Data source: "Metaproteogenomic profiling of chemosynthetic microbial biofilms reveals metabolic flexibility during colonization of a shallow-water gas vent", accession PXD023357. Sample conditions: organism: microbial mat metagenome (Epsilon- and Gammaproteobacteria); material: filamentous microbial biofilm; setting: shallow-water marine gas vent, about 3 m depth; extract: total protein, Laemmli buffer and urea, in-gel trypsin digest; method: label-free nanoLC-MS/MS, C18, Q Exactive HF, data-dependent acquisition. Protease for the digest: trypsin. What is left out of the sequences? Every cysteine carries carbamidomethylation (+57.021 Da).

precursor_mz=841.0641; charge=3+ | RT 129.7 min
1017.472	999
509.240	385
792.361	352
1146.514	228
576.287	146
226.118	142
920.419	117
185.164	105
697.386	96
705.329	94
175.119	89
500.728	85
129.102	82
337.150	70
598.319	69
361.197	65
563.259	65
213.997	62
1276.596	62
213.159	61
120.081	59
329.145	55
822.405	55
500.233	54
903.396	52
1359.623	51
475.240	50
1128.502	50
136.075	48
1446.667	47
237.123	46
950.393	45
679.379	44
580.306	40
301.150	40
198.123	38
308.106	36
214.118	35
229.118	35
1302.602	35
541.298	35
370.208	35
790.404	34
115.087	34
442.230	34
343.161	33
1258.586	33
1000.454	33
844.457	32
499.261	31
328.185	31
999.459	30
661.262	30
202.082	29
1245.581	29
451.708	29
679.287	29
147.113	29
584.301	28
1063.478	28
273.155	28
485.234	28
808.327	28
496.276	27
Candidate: VLDGGVGVFCASGGVEPQSETNWR
How sure: very high
Monoisotopic mass: 2520.1703 Da | Error: +0.1 ppm | Explained intensity: 83% | Precursor neutral mass: 2520.170 Da | Residues the ladder does not order: V1-L2, C10-A11
Fragment assignments:
120.081 immonium F
175.119 y1
185.164 a2
198.123 int. PQ-CO
202.082 int. SGG
213.159 b2
214.118 int. GGV
226.118 int. PQ
229.118 int. LD
301.150 int. SGGV
308.106 int. FC
328.185 b3
329.145 int. DGGV
343.161 int. LDGG
361.197 y2
442.230 b5
451.708 y7-H2O 2+
475.240 y3
500.233 y8-H2O 2+
500.728 y8-NH3 2+
509.240 y8 2+
541.298 b6
576.287 y4
580.306 b7-H2O
598.319 b7
679.379 b8-H2O
697.386 b8
705.329 y5
792.361 y6
844.457 b9
903.396 y7-NH3
920.419 y7
999.459 y8-H2O
1000.454 y8-NH3
1017.472 y8
1128.502 y9-H2O
1146.514 y9
1245.581 y10
1258.586 b14-H2O
1276.596 b14
1302.602 y11
1359.623 y12
1446.667 y13